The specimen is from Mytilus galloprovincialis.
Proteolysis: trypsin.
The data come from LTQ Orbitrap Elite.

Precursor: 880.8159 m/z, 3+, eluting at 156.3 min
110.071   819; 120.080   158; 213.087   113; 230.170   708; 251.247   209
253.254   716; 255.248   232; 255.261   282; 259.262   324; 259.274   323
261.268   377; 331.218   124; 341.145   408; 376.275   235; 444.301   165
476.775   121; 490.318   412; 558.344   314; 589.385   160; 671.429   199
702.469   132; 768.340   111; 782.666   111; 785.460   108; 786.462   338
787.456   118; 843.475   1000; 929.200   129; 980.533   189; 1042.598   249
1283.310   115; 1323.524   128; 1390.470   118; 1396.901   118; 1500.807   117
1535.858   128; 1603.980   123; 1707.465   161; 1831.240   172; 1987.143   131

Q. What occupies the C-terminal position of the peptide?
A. K = lysine.

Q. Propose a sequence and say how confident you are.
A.
1) [+229.1629]-TLNLN[+0.9840]GHVGFDSLPDQLVNK[+229.1629] - 0.98

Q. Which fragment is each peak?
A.
110.071	immonium H
120.080	immonium F
213.087	internal PD
230.170	tag ion
331.218	b1
341.145	internal PDQ
376.275	y1
444.301	b2
490.318	y2
558.344	b3
589.385	y3
671.429	b4
702.469	y4
786.462	b5
843.475	b6
980.533	b7
1042.598	y7

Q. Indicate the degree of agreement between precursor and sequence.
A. The computed m/z is 880.8181; the error is therefore -2.5 ppm.

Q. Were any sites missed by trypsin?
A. Count: 0.

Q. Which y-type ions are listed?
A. y1, y2, y3, y4 and y7.

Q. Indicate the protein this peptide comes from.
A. Septin (MGAL_10B044968, A0A8B6BFN0), residues 25 to 44.